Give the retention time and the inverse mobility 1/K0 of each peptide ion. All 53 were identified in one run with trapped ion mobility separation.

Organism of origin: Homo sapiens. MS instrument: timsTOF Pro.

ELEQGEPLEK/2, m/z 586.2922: 30.4 min, 1/K0 0.902
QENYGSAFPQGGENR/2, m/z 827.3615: 34.6 min, 1/K0 1.032
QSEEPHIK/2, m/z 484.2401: 8.7 min, 1/K0 0.824
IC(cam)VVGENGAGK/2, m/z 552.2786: 27.3 min, 1/K0 0.874
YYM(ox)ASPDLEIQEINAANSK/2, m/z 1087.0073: 62.0 min, 1/K0 1.239
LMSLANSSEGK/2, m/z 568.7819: 31.8 min, 1/K0 0.903
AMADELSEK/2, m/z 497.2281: 28.2 min, 1/K0 0.843
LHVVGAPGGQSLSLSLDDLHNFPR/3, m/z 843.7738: 74.4 min, 1/K0 1.100
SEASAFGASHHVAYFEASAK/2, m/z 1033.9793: 40.8 min, 1/K0 1.260
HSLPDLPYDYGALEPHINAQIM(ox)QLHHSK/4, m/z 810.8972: 66.8 min, 1/K0 1.019
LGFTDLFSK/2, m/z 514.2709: 76.4 min, 1/K0 0.855
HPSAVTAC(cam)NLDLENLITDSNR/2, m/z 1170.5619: 70.5 min, 1/K0 1.293
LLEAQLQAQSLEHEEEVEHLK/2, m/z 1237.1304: 57.2 min, 1/K0 1.339
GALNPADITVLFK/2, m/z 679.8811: 87.2 min, 1/K0 0.983
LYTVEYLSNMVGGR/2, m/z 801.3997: 76.5 min, 1/K0 1.068
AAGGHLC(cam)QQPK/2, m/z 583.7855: 3.8 min, 1/K0 0.940
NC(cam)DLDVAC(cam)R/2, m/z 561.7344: 29.7 min, 1/K0 0.892
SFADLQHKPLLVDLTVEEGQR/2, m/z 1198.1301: 69.4 min, 1/K0 1.300
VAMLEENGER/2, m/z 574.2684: 30.8 min, 1/K0 0.876
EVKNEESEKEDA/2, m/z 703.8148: 3.2 min, 1/K0 0.937
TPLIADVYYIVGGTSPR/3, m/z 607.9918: 93.1 min, 1/K0 0.900
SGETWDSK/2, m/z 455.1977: 15.2 min, 1/K0 0.785
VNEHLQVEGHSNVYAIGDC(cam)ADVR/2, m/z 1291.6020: 45.9 min, 1/K0 1.328
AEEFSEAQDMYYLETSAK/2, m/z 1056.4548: 68.4 min, 1/K0 1.207
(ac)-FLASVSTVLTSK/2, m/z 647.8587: 101.3 min, 1/K0 0.979
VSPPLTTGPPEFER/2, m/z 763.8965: 55.5 min, 1/K0 1.021
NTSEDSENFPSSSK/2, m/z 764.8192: 24.1 min, 1/K0 0.995
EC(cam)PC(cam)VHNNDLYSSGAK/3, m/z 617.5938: 28.1 min, 1/K0 0.827
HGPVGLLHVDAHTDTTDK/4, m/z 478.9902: 33.2 min, 1/K0 0.811
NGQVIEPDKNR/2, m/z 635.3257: 15.7 min, 1/K0 0.945
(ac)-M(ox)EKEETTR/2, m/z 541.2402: 3.9 min, 1/K0 0.876
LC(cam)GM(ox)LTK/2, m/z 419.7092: 19.0 min, 1/K0 0.778
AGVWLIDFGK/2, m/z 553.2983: 81.5 min, 1/K0 0.882
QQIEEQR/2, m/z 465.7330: 4.9 min, 1/K0 0.805
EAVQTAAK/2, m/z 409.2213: 0.3 min, 1/K0 0.780
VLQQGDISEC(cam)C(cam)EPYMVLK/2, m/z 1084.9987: 65.1 min, 1/K0 1.225
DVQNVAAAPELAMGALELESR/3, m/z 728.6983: 92.6 min, 1/K0 1.036
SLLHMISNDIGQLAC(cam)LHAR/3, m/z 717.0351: 82.4 min, 1/K0 0.965
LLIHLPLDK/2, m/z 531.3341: 62.1 min, 1/K0 0.920
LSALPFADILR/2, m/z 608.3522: 89.8 min, 1/K0 0.918
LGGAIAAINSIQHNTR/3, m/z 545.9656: 48.0 min, 1/K0 0.840
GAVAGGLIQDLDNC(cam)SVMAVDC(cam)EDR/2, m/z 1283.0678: 81.5 min, 1/K0 1.317
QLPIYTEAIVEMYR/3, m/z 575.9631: 86.7 min, 1/K0 0.886
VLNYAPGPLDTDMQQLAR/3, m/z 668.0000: 73.1 min, 1/K0 0.874
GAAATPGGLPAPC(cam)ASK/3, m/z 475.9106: 38.9 min, 1/K0 0.800
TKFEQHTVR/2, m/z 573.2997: 4.7 min, 1/K0 0.894
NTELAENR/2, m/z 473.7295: 12.2 min, 1/K0 0.815
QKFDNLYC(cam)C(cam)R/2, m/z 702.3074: 32.4 min, 1/K0 0.975
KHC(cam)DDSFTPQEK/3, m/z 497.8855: 14.1 min, 1/K0 0.789
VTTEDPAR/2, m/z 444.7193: 14.5 min, 1/K0 0.788
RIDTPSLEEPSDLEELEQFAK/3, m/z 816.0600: 81.4 min, 1/K0 0.947
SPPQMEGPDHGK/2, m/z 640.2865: 16.9 min, 1/K0 0.910
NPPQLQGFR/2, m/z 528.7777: 38.7 min, 1/K0 0.872